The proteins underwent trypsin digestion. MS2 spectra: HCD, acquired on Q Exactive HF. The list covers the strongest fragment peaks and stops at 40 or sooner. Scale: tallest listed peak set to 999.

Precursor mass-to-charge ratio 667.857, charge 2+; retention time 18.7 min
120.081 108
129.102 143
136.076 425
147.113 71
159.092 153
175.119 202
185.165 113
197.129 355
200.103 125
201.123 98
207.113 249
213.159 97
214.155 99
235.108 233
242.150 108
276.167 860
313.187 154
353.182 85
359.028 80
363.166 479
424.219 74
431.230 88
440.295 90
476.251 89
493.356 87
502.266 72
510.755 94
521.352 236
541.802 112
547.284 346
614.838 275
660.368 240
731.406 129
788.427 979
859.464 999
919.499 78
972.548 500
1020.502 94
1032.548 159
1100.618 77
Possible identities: {"YAQLAGALGVDTR": "99%"}
PTMs: none
Chemical formula: C58H95N17O19
Theoretical neutral mass: 1333.6990 Da
Bonds covered: 9 of 12
Measured neutral mass: 1333.699 Da
Order not fixed by the main ion series: Y1-A2, G9-D11
Fragment annotation:
175.12,y(1)
276.17,y(2)
660.37,y(6)
731.41,y(7)
859.46,y(9)
972.55,y(10)
235.11,b(2)
363.17,b(3)
476.25,b(4)
547.28,b(5)
788.43,b(8)
541.80,y(11)-H2O^2
207.11,a(2)
200.10,AQ internal
214.16,QL-CO internal
242.15,QL internal
313.19,AQL internal
136.08,imm Y